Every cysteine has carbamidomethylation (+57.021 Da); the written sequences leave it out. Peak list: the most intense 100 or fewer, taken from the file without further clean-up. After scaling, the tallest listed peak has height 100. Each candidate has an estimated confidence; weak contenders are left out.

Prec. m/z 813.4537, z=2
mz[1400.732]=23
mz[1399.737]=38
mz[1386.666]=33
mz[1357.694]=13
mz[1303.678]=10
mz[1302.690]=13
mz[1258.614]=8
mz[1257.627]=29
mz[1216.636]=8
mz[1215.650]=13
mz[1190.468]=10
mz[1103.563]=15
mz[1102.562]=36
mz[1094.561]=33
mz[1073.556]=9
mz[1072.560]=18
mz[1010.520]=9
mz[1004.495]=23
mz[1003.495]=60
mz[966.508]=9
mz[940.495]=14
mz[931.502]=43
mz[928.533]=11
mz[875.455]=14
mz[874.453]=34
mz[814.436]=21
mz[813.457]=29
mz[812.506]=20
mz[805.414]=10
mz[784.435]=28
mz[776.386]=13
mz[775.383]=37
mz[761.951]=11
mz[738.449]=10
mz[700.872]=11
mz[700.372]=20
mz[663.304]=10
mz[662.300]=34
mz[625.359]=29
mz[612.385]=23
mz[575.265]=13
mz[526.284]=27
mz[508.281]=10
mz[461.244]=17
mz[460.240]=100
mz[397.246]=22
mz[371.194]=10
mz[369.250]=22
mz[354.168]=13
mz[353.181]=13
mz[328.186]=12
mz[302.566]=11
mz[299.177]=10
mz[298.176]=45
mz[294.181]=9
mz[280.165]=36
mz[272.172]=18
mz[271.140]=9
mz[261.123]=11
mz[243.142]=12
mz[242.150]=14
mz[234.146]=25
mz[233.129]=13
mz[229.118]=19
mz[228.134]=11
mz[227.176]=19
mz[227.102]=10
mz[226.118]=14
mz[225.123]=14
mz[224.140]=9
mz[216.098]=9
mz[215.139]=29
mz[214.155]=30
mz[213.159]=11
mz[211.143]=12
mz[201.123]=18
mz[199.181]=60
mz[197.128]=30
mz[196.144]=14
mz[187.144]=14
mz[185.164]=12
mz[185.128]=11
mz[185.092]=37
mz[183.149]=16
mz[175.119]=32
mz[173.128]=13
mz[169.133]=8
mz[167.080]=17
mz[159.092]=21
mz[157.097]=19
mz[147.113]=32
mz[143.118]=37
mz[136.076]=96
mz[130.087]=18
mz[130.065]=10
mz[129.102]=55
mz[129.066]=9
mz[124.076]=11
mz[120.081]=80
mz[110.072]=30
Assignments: 129.102 is y1-H2O, 130.087 is y1-NH3, 147.113 is y1, 199.181 is a2, 227.176 is b2, 234.146 is y2, 280.165 is IPS-H2O internal, 298.176 is IPS internal, 299.177 is IPS internal M+1, 328.186 is VEV internal, 397.246 is PSLV internal, 460.240 is y4, 461.244 is y4 M+1, 526.284 is PSLVE internal, 575.265 is y5, 625.359 is PSLVEV internal, 662.300 is y6, 663.304 is y6 M+1, 700.372 is y13^2+, 700.872 is y13^2+ M+1, 775.383 is y7, 776.386 is y7 M+1, 813.457 is p^2+, 874.453 is y8, 875.455 is y8 M+1, 1003.495 is y9, 1004.495 is y9 M+1, 1102.562 is y10, 1103.563 is y10 M+1, 1215.650 is y11, 1302.690 is y12, 1399.737 is y13, 1400.732 is y13 M+1
Leading candidate: IIPSLVEVISDPESK
How sure: 0.99
Not ruled out: none in contention
Error: +0.3 ppm | Cleavages seen: 12 of 14 | Protein match: Uncharacterized protein (GEV33_010965, A0A8J6HC86) | Residues: 939-953 | Taxon: Tenebrio molitor | Neutral mass: 1624.893 Da | Residues whose order the peaks leave open: P12-E13

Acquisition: Taxon: Tenebrio molitor. Gonad proteins digested to peptides; EASY-nLC 1200 with C18 trap and 15 cm analytical column, 120-min gradient, Q Exactive HF, data-dependent acquisition. The sample: material: ovary; time: 1 days post-eclosion. Proteins were subjected to digestion with trypsin. Peptides were fragmented with HCD and the spectra were recorded on Q Exactive HF.